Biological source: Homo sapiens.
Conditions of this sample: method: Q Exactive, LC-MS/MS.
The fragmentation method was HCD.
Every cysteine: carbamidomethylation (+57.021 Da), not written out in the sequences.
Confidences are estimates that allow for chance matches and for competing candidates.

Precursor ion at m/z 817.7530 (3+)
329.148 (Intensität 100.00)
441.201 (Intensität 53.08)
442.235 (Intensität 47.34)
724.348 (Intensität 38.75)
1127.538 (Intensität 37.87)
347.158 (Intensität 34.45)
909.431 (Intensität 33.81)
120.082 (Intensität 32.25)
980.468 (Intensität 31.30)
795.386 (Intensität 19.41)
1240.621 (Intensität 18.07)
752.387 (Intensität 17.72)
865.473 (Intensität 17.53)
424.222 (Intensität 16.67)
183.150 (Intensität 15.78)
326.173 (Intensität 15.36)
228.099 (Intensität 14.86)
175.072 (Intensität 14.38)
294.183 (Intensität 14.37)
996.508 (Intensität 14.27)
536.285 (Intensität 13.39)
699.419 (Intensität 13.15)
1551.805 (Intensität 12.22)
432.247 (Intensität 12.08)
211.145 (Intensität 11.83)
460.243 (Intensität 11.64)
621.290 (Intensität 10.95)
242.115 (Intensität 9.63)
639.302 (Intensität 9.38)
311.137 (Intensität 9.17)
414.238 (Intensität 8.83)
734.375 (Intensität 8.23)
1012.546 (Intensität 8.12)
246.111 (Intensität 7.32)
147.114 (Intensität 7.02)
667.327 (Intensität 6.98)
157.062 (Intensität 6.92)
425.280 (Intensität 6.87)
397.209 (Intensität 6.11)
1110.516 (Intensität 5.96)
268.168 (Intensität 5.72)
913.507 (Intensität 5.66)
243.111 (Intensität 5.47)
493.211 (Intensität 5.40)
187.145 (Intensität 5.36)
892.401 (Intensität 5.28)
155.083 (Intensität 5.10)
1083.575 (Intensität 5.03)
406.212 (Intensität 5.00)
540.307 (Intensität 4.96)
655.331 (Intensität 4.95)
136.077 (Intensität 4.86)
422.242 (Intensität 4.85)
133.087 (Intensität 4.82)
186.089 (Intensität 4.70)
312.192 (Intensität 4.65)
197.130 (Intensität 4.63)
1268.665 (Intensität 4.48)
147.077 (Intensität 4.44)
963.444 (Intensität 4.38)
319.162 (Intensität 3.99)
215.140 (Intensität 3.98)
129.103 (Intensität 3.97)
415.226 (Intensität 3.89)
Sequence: SSATIPLDDPTLLFANAGMNQFK
Estimated confidence: high
Other contenders: none in contention
PTMs: none; Elemental formula: C109H171N27O35S; Precursor error: +9.0 ppm; Matched intensity: 79%; Bonds covered: 16 of 22; Organism: Homo sapiens; Observed mass: 2450.237 Da; Order not shown by the fragments: P6-D9, P10-L12
Fragment matches:
  147.114 y(1)+
  294.183 y(2)+
  422.242 y(3)+
  536.285 y(4)+
  667.327 y(5)+
  724.348 y(6)+
  795.386 y(7)+
  909.431 y(8)+
  980.468 y(9)+
  1127.538 y(10)+
  1240.621 y(11)+
  1551.805 y(14)+
  996.508 y(18)++
  175.072 b(2)+
  246.111 b(3)+
  347.158 b(4)+
  460.243 b(5)+
  129.103 y(1)-H2O+
  892.401 y(8)-NH3+
  963.444 y(9)-NH3+
  1110.516 y(10)-NH3+
  157.062 b(2)-H2O+
  228.099 b(3)-H2O+
  329.148 b(4)-H2O+
  442.235 b(5)-H2O+
  147.077 a(2)+
  319.162 a(4)+
  432.247 a(5)+
  183.150 IP-CO internal
  186.089 AN internal
  187.145 TI-CO internal
  197.130 TI-H2O internal
  211.145 IP internal
  215.140 TI internal
  243.111 NQ internal
  312.192 TIP internal
  326.173 PLD internal
  425.280 TIPL internal
  441.201 PLDD internal
  639.302 PLDDPT internal
  120.082 immonium F